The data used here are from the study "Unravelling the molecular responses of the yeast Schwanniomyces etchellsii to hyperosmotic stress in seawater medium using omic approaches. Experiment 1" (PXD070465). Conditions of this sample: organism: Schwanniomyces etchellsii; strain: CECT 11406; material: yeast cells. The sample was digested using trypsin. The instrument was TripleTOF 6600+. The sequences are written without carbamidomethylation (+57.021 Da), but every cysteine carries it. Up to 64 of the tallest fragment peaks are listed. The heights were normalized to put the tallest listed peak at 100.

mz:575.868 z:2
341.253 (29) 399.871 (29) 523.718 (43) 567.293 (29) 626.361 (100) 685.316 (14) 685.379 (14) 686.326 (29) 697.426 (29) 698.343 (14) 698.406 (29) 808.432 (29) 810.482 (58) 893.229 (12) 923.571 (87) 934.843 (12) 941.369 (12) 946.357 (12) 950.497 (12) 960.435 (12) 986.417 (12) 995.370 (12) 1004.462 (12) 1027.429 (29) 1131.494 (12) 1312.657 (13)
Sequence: VKIIAPPERK (prob. 90%)
Matched intensity: 39%
Neutral mass: 1149.721 Da
Order not shown by the fragments: V1-K2, I4-A5, P6-K10
Marked peaks: 341.253 b3, 626.361 y5, 810.482 y7, 923.571 y8